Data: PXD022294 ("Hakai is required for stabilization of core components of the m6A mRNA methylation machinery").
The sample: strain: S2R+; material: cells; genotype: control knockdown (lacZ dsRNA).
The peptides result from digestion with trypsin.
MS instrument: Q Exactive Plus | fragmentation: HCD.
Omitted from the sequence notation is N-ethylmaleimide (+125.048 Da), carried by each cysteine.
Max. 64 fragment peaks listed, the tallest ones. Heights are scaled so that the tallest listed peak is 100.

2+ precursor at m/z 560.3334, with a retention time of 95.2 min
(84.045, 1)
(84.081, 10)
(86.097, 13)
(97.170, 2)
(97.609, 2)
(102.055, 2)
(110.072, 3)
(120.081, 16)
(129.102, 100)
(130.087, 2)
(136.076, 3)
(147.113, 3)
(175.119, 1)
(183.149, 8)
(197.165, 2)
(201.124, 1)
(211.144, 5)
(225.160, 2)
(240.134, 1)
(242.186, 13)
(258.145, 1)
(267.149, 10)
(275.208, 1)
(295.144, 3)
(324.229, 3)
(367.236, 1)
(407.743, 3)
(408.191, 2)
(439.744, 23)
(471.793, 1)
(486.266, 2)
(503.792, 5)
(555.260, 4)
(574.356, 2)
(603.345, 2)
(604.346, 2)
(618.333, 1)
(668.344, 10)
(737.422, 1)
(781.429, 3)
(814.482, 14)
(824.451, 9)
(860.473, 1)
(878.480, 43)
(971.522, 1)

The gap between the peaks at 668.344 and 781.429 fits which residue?
For a gap of 113.085, the match is leucine or isoleucine (L/I), with residue mass 113.084.

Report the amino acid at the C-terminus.
That is lysine (K).

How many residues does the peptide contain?
The peptide is 9 residues long.

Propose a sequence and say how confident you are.
IKPILFM(ox)NK, 99%

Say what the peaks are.
y1: 147.113
y3: 408.191
y4: 555.260
y5: 668.344
y6: 781.429
y7: 878.480
y7++: 439.744
y8++: 503.792
b2: 242.186
y1-H2O: 129.102
y1-NH3: 130.087
y5-CH4SO: 604.346
y7-CH4SO: 814.482
y7-CH4SO++: 407.743
y8-CH4SO++: 471.793
b2-NH3: 225.160
int PI-CO: 183.149
int PI: 211.144
int PIL: 324.229
int PILFM(ox): 618.333
Imm-K-NH3: 84.081
Imm-L/I: 86.097
Imm-F: 120.081
Probably mixed in: FFSYGLEKK, charge 2, m/z 559.80; its peaks: y2 275.208, b2 295.144, y5 574.356, y6 737.422, y7 824.451, y8 971.522